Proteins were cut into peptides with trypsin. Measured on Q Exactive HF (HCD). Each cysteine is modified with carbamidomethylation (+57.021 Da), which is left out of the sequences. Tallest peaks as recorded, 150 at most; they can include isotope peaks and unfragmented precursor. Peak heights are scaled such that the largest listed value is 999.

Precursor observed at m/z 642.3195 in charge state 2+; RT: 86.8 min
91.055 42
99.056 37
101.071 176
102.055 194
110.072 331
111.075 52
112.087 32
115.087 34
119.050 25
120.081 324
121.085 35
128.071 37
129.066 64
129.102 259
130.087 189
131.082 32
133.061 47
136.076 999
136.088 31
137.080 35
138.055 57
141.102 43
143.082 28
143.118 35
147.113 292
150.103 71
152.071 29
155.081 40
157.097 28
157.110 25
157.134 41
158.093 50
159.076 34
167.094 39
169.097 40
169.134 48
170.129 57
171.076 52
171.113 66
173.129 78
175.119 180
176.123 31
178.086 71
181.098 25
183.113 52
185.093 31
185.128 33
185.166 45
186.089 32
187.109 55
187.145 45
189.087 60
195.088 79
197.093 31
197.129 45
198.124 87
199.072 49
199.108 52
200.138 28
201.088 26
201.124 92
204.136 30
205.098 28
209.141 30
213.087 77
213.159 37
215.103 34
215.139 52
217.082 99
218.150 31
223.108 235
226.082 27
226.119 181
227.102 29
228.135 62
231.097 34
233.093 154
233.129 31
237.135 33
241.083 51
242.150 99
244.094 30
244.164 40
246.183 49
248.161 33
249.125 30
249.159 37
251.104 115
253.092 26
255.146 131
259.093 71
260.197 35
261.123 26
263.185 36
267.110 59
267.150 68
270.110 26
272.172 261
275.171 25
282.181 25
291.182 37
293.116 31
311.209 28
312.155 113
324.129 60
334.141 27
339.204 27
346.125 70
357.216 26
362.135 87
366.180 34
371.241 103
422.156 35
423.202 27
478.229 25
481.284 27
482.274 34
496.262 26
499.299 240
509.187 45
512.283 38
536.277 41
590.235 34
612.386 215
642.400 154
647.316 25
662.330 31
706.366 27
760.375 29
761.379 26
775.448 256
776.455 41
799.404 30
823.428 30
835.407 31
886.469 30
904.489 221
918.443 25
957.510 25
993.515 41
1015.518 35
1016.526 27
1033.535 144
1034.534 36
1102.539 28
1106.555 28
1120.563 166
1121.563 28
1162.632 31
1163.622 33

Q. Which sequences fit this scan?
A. YSEEYIQVPR
Posterior probability: 0.99

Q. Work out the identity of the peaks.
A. imm. Q (101.071), imm. E (102.055), imm. R-NH3 (112.087), imm. Y (136.076), imm. Y isotope (137.080), y_1-H2O (157.110), y_1-NH3 (158.093), y_1 (175.119), y_1 isotope (176.123), a_2 (223.108), b_2-H2O (233.093), b_2 (251.104), y_2-NH3 (255.146), y_2 (272.172), internal-SEE (346.125), b_3-H2O (362.135), y_3 (371.241), internal-EEY (422.156), y_4-NH3 (482.274), y_4 (499.299), b_4 (509.187), y_5 (612.386), y_6 (775.448), y_6 isotope (776.455), y_7 (904.489), y_8-H2O (1015.518), y_8-H2O isotope (1016.526), y_8 (1033.535), y_8 isotope (1034.534), y_9 (1120.563), y_9 isotope (1121.563)

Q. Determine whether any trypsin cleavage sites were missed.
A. Count: 0.

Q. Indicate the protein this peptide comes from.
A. Endo/exonuclease/phosphatase domain-containing protein (CELE_T08B6.4, O44527, Caenorhabditis elegans), residues 221 to 230.